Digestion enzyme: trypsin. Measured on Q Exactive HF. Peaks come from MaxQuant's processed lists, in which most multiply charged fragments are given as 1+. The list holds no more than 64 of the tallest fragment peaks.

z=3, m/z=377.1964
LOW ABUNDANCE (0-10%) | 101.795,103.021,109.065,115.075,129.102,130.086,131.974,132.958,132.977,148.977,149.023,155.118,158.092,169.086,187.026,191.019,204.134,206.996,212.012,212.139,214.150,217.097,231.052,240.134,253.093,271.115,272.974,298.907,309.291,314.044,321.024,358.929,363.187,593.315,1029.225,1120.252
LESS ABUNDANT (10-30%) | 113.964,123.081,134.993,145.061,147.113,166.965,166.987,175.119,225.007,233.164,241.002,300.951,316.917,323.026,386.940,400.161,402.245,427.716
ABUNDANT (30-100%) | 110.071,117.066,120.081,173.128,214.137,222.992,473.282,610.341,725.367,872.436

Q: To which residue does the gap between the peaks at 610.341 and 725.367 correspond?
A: Here the gap is 115.026, a match for aspartate (D) with its residue mass of 115.027.

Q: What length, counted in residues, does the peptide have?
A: Its length is 10 residues.

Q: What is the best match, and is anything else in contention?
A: GSIFDHANLR (0.99)

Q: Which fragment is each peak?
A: 175.119 is y1; 402.245 is y3; 473.282 is y4; 610.341 is y5; 725.367 is y6; 363.187 is y6 2+; 872.436 is y7; 145.061 is b2; 158.092 is y1-NH3; 593.315 is y5-NH3; 427.716 is y7-H2O 2+; 240.134 is b3-H2O; 117.066 is a2; 253.093 is internal-DH; 400.161 is internal-FDH; 110.071 is imm(H); 120.081 is imm(F)

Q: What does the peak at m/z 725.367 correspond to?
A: Ion y6 is the peak at m/z 725.367: the last 6 residues (DHANLR), charge 1+.

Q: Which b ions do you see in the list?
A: b2.